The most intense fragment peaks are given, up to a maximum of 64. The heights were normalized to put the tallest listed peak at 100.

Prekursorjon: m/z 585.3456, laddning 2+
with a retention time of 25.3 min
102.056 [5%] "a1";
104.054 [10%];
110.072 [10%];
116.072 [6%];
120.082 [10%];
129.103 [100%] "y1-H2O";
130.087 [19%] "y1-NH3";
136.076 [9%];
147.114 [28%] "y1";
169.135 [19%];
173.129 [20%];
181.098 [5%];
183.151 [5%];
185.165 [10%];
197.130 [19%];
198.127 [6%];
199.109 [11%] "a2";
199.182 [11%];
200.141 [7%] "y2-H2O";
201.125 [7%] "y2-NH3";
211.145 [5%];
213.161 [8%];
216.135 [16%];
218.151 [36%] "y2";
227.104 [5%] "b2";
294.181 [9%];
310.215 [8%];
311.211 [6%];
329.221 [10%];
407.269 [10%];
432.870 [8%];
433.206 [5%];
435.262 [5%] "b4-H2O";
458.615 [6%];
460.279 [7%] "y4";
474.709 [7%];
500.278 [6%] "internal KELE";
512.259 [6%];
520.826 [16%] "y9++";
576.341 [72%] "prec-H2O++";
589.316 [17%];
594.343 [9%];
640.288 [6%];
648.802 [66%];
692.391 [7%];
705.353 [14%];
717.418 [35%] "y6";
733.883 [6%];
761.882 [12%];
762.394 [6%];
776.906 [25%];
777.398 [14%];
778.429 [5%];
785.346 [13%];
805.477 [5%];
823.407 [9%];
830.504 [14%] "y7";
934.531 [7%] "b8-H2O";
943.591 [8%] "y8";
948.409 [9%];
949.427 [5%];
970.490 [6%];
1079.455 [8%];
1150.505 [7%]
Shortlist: {"EPLIKELEAK": "99%"}
Elemental formula: C53H92N12O17
Theoretical neutral mass: 1168.6703 Da
Bond coverage: 7 of 9
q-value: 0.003
Taxon: Acididesulfobacillus acetoxydans
Neutral mass: 1168.677 Da
Cleavage: one end was not made by the enzyme

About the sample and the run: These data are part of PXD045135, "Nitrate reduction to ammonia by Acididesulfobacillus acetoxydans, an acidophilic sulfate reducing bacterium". The sample was obtained from Acididesulfobacillus acetoxydans. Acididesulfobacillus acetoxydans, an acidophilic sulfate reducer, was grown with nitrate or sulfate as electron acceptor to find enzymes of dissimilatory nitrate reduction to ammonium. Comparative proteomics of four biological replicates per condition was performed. Recorded for this sample: strain: DSM 29876; material: cells; medium: anoxic basal medium with glycerol and yeast extract; time: mid-exponential phase; treatment: sulfate as electron acceptor (20 mM sulfate). Enzymatic digestion was performed using trypsin. Instrument and fragmentation method: Orbitrap Exploris 480, HCD.